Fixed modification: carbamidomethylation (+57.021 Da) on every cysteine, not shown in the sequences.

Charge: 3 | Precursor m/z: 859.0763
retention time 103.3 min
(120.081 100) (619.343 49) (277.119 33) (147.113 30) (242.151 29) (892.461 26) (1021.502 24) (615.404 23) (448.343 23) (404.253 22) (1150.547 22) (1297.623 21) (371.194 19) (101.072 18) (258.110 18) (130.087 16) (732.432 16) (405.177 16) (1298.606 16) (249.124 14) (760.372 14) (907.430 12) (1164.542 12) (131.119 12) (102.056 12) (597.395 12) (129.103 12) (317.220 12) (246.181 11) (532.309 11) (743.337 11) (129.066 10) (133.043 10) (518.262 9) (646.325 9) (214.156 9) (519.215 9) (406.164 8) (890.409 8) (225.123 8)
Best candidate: LQEFQNFEQIFEECISQSAVK picked at isotope +1 (highly likely, 90%)
Modifications: only the fixed ones
Molecular formula: C114H172N28O38S
Calculated monoisotopic mass: 2573.2108 Da
Explained intensity: 86%
Protein match: Mitofusin-1 (MFN1, Q8IWA4)
Location: 314-334
Marked peaks: y1 (147.11), y2 (246.18), y3 (317.22), y4 (404.25), y5 (532.31), y6 (619.34), y7 (732.43), y8 (892.46), y9 (1021.50), y10 (1150.55), y11 (1297.62), b2 (242.15), b3 (371.19), b4 (518.26), b5 (646.33), b6 (760.37), b7 (907.43), b9 (1164.54), y1-18 (129.10), y1-17 (130.09), b2-17 (225.12), b6-17 (743.34), b7-17 (890.41), a2 (214.16), int(EF-28) (249.12), int(QE) (258.11), int(EF) (277.12), int(QEF) (405.18), int(FEE) (406.16), imm. Q (101.07), imm. E (102.06), imm. F (120.08), imm. C(cam) (133.04)

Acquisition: Sample from Homo sapiens. Proteins were subjected to digestion with trypsin. Fragmentation technique: HCD.